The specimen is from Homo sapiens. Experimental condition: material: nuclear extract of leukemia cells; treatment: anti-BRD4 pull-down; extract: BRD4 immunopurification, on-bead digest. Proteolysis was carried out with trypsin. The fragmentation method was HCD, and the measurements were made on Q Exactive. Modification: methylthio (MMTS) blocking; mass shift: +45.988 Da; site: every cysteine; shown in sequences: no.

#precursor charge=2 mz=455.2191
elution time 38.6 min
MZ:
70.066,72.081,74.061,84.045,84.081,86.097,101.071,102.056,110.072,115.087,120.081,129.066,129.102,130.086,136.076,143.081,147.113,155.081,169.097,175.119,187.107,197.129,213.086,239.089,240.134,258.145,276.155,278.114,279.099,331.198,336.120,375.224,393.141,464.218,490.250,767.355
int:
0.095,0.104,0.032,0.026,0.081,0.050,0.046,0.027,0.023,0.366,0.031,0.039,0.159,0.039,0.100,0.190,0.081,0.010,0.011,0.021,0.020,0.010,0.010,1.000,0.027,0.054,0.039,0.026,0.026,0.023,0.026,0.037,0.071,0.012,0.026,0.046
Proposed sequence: AAGGYDVEK
Match probability: 99%
Mods: none; Theoretical neutral mass: 908.4240 Da; Explained intensity: 50%; From protein: Histone H1.5 (H1-5, P16401); Location: 70-78; Species: Homo sapiens; Observed mass: 908.424 Da; Residues whose order the peaks leave open: G3-Y5
Ions assigned:
72.08	imm V
84.05	imm E-H2O
84.08	imm K-NH3
102.06	imm E
115.09	a2
129.10	y1-H2O
130.09	y1-NH3
136.08	imm Y
143.08	b2
147.11	y1
258.15	y2-H2O
276.16	y2
278.11	internal GGY
336.12	internal GYD
375.22	y3
393.14	internal GGYD
490.25	y4
767.36	y7